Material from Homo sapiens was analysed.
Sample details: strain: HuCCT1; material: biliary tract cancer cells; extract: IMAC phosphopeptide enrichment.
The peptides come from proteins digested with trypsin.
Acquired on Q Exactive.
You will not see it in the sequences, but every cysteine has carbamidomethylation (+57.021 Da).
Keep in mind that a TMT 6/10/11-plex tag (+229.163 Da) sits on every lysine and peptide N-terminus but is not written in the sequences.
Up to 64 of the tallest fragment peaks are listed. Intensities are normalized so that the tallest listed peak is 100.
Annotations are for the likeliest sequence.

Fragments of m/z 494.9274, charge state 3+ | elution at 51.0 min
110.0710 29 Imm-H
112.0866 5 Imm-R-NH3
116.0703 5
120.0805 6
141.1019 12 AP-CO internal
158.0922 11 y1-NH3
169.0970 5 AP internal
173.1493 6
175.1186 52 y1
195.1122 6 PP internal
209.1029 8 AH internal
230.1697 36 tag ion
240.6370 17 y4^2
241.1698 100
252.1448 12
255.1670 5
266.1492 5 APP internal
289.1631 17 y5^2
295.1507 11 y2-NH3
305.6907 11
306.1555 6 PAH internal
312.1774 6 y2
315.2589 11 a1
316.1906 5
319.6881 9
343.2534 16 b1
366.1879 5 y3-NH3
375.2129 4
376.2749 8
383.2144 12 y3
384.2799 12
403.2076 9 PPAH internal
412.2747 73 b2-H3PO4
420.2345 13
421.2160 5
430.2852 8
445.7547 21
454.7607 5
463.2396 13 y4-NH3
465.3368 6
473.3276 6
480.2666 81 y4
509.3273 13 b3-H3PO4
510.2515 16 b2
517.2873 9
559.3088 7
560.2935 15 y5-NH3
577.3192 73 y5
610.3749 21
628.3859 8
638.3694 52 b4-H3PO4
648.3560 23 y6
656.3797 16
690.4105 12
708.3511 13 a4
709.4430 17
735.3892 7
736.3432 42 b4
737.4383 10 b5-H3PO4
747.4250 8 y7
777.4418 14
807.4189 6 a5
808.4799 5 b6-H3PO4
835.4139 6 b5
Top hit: LS[Phospho]PEVAPPAHR
Certainty: 99%
Modified residues: phosphorylation on S2
Intensity explained: 67%
Cleavages seen: 9 of 10
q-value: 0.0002
Protein: Smad nuclear-interacting protein 1 (SNIP1, Q8TAD8)
Residues: 34-44
Taxon: Homo sapiens
Measured neutral mass: 1481.760 Da